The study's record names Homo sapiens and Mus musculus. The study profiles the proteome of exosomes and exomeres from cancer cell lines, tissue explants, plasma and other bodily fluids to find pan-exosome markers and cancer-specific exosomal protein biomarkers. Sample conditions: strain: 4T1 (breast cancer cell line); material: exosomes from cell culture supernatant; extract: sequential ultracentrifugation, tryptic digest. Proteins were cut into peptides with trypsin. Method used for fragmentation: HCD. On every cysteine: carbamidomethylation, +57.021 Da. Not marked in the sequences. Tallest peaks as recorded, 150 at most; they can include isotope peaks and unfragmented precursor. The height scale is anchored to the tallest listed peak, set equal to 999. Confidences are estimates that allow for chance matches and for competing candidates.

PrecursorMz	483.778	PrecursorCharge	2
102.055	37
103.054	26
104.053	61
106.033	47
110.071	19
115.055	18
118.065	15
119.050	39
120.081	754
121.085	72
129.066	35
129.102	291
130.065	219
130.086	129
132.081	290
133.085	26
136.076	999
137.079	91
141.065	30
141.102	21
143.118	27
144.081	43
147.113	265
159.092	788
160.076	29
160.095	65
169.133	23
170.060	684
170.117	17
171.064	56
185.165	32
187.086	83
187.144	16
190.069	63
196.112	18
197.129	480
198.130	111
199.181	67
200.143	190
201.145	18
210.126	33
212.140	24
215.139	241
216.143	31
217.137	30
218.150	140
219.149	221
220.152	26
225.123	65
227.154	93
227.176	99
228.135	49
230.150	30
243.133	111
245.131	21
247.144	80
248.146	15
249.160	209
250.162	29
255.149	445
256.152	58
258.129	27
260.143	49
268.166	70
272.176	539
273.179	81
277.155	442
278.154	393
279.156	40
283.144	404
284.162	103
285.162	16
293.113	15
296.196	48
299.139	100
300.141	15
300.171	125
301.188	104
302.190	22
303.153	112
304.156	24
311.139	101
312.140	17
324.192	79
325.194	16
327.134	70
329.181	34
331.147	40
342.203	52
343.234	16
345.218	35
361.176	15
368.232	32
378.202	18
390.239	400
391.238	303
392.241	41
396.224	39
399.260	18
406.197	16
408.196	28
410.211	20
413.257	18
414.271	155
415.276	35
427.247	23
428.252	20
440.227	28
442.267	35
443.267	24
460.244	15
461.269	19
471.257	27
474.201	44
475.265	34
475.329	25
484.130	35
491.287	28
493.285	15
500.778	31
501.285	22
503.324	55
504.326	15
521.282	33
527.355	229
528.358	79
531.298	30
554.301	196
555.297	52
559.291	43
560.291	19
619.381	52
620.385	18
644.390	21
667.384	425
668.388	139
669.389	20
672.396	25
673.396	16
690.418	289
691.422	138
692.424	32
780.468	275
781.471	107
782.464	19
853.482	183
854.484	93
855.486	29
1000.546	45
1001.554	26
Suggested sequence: WLLYLMK (confidence 0.99)
Mods: none
Explained intensity: 36%
Bonds covered: 5 of 6
Observed mass: 965.541 Da
Assignments: 136.076 [imm Y], 159.092 [imm W], 272.176 [a(2)], 667.384 [y(5)], 390.239 [int. LLY], 278.154 [y(2)], 129.102 [y(1)-H2O], 780.468 [y(6)], 147.113 [y(1)], 554.301 [y(4)], 668.388 [y(5) isotope], 130.086 [y(1)-NH3], 300.171 [b(2)], 781.471 [y(6) isotope], 137.079 [imm Y isotope], 273.179 [a(2) isotope], 160.095 [imm W isotope], 104.053 [imm M], 503.324 [int. LLYL], 260.143 [y(2)-H2O], 279.156 [y(2) isotope], 475.265 [parent-NH3++], 521.282 [int. LYLM], 408.196 [int. YLM], 669.389 [y(5) 2nd isotope], 413.257 [b(3)], 504.326 [int. LLYL isotope]